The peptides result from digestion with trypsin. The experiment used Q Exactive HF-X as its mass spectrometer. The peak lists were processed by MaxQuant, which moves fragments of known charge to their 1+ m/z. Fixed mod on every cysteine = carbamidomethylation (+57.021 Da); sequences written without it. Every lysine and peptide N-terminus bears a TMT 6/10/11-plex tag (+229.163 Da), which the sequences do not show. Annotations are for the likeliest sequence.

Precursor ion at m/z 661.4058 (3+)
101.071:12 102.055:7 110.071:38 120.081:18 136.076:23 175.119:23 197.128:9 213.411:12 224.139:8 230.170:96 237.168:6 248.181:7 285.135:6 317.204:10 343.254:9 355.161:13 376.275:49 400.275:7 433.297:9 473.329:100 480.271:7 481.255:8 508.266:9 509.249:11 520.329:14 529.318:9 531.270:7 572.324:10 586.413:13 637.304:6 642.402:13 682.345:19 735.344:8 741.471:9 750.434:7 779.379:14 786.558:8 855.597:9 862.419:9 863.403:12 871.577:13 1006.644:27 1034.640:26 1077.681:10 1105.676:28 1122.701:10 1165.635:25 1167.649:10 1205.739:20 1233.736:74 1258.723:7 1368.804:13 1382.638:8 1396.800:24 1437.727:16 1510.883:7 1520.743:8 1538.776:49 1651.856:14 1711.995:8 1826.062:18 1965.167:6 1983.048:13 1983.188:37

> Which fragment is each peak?
376.275 [y1 +K], 473.329 [y2 +P], 237.168 [y2 2+], 586.413 [y3 +L], 871.577 [b5], 1034.640 [b6 +Y], 1105.676 [b7 +A], 1233.736 [b8 +Q], 1396.800 [b9 +Y], 1006.644 [a6], 1077.681 [a7], 1205.739 [a8], 1368.804 [a9], 101.071 [imm(Q)], 136.076 [imm(Y)], 230.170 [tag ion]

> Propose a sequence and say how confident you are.
GKGLGYAQYLPK - 99%

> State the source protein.
Mitochondrial inner membrane m-AAA protease component AFG3L2 (AFG3L2, Q9Y4W6), residues 600 to 611.

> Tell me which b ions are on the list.
b5, b6, b7, b8 and b9.

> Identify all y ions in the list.
y1, y2 and y3.